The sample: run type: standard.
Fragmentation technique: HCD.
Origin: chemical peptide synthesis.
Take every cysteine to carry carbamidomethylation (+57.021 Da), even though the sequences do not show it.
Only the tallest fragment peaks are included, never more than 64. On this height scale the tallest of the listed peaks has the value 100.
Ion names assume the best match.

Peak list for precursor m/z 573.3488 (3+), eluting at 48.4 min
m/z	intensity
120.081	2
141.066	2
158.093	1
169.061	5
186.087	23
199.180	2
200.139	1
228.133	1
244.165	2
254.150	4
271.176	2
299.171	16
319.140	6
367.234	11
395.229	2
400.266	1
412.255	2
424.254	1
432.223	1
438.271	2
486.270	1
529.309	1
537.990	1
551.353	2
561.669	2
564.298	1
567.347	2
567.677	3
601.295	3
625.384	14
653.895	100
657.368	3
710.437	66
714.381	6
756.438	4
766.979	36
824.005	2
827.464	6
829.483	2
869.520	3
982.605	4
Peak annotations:
ion	m/z
y2 +PK	244.17
y3 +R	400.27
y4 +E	529.31
y5 +Q	657.37
y6 +V	756.44
y7 +L	869.52
y8 +L	982.61
y11 2+ +PAV	625.38
y12 2+ +G	653.90
y13 2+ +L	710.44
y14 2+ +L	766.98
y15 2+ +N	824.01
b2 +AN	186.09
b3 +L	299.17
b4 +L	412.26
b2-NH3	169.06
b4-NH3	395.23
a2	158.09
a3	271.18
prec-H2O 3+	567.35
prec-NH3 3+	567.68
int(NL-CO)	200.14
int(NL)	228.13
Interpretation: ANLLGPAVLLVQERPK
Assignment confidence: high
Mods: none
Calculated monoisotopic mass: 1717.0250 Da
Error: -0.3 ppm
Matched intensity: 85%
Backbone bonds with an ion: 12 of 15
Measured neutral mass: 1717.025 Da